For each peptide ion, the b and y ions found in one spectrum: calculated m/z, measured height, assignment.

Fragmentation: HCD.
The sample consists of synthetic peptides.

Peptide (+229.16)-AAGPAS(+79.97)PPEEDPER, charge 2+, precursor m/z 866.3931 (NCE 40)
BEGIN PEAKS
[175.119,420] y1
[301.207,250] b1
[304.162,30] y2
[372.244,190] b2
[401.214,999] y3
[429.266,230] b3
[516.241,40] y4
[526.319,40] b4
[568.219,110] y9++
[597.356,80] b5
[645.284,40] y5
[871.379,20] y7
[968.432,190] y8
END PEAKS

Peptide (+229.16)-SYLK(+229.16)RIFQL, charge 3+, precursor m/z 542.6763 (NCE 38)
BEGIN PEAKS
[132.102,321] y1
[260.160,214] y2
[317.202,357] b1
[407.229,36] y3
[475.807,963] b4++
[480.266,999] b2
[517.340,143] y6++
[553.858,143] b5++
[573.882,107] y7++
[593.350,143] b3
[610.400,107] b6++
[655.413,392] y8++
[676.414,285] y5
[683.934,250] b7++
[747.964,36] b8++
END PEAKS

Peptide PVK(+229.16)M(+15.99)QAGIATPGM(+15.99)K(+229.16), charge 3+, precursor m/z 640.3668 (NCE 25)
BEGIN PEAKS
[197.128,20] b2
[277.697,10] b3++
[339.196,509] y4++
[351.215,50] b4++
[376.276,60] y1
[389.720,180] y5++
[415.244,80] b5++
[450.762,180] b6++
[479.273,170] b7++
[510.291,10] y8++
[523.311,40] y2
[535.815,370] b8++
[554.386,80] b3
[571.334,350] b9++
[580.333,70] y3
[621.858,589] b10++
[677.385,999] y4
[701.422,40] b4
[778.433,280] y5
[849.470,360] y6
[861.986,50] y12++
[900.517,30] b6
[957.539,30] b7
[962.554,30] y7
[1019.576,140] y8
[1070.623,40] b8
[1090.613,30] y9
[1141.660,60] b9
[1242.708,130] b10
END PEAKS

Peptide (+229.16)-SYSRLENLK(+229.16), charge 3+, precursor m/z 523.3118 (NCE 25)
BEGIN PEAKS
[317.202,90] b1
[362.203,430] b4++
[376.276,639] y1
[418.745,70] b5++
[483.266,999] b6++
[489.360,350] y2
[540.288,240] b7++
[567.298,60] b3
[596.830,160] b8++
[603.403,659] y3
[626.367,190] y8++
[732.445,160] y4
[845.529,190] y5
END PEAKS

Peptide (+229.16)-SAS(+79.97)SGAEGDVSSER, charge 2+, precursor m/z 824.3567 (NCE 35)
BEGIN PEAKS
[175.119,500] y1
[304.162,50] y2
[317.202,260] b1
[375.175,20] y7++
[388.239,240] b2
[391.194,40] y3
[478.226,110] y4
[577.294,999] y5
[692.321,30] y6
[699.291,20] b5
[749.342,290] y7
[770.328,30] b6
[878.385,60] y8
[899.371,40] b7
[949.422,50] y9
[1006.444,120] y10
[1071.419,70] b9
[1093.476,210] y11
[1170.488,20] b10
END PEAKS

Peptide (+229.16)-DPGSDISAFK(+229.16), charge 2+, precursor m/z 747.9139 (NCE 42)
BEGIN PEAKS
[345.197,999] b1
[376.276,280] y1
[499.271,50] b3
[523.344,210] y2
[527.293,10] y8++
[586.303,40] b4
[594.381,140] y3
[681.413,190] y4
[701.330,400] b5
[794.497,100] y5
[814.414,50] b6
[901.446,70] b7
[909.524,20] y6
[972.484,30] b8
[1053.578,20] y8
[1150.631,110] y9
END PEAKS

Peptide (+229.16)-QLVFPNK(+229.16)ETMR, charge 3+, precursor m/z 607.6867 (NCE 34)
BEGIN PEAKS
[120.081,368] imm. F
[175.119,999] y1
[204.107,53] y3++
[358.229,789] b1
[407.207,526] y3
[471.313,762] b2
[552.805,447] y7++
[570.381,894] b3
[626.339,526] y8++
[643.405,289] b7++
[675.874,394] y9++
[707.927,631] b8++
[717.450,657] b4
[732.416,605] y10++
[758.450,473] b9++
[823.971,526] b10++
[1104.603,315] y7
[1251.672,105] y8
END PEAKS

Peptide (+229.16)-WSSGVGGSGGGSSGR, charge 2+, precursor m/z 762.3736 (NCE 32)
BEGIN PEAKS
[175.119,220] y1
[232.140,50] y2
[319.172,40] y3
[416.250,599] b1
[463.226,40] y5
[503.282,270] b2
[520.247,50] y6
[577.269,60] y7
[590.314,200] b3
[647.335,220] b4
[664.301,60] y8
[721.322,120] y9
[746.403,380] b5
[778.344,440] y10
[803.425,150] b6
[860.446,130] b7
[877.412,100] y11
[934.434,280] y12
[947.478,180] b8
[1004.500,100] b9
[1021.466,360] y13
[1061.521,90] b10
[1108.498,999] y14
[1118.543,120] b11
[1205.575,90] b12
[1292.607,60] b13
END PEAKS

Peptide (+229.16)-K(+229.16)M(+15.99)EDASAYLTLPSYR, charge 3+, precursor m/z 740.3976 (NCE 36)
BEGIN PEAKS
[175.119,482] y1
[294.218,138] b1++
[338.182,103] y2
[367.735,34] b2++
[425.214,34] y3
[432.257,69] b3++
[489.770,689] b4++
[522.267,844] y4
[525.289,138] b5++
[568.805,379] b6++
[587.428,69] b1
[604.323,620] b7++
[635.351,344] y5
[685.855,620] b8++
[736.399,999] y6
[742.397,276] b9++
[792.921,190] b10++
[849.483,603] y7
[978.533,34] b4
[1012.546,500] y8
[1023.037,34] b14++
[1083.583,241] y9
[1170.615,258] y10
[1241.652,586] y11
[1356.679,103] y12
[1485.722,69] y13
END PEAKS

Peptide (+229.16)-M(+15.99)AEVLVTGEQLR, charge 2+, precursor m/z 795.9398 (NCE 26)
BEGIN PEAKS
[175.119,659] y1
[288.203,70] y2
[377.206,500] b1
[416.262,579] y3
[448.243,190] b2
[545.304,40] y4
[577.285,440] b3
[602.326,290] y5
[676.354,350] b4
[703.373,509] y6
[789.438,500] b5
[802.442,480] y7
[888.506,559] b6
[915.526,729] y8
[989.554,200] b7
[1014.594,669] y9
[1046.575,70] b8
[1143.637,400] y10
[1175.618,260] b9
[1214.674,999] y11
END PEAKS

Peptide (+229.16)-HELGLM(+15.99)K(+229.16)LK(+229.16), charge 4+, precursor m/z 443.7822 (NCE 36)
BEGIN PEAKS
[184.118,151] b1++
[248.639,337] b2++
[305.182,116] b3++
[333.692,325] b4++
[367.229,895] b1
[376.276,418] y1
[390.234,46] b5++
[423.812,511] y3++
[428.590,12] b7+++
[463.752,12] b6++
[489.360,302] y2
[496.272,999] b2
[497.330,314] y4++
[553.872,81] y5++
[582.383,290] y6++
[609.356,163] b3
[638.925,23] y7++
[666.377,523] b4
[779.461,70] b5
END PEAKS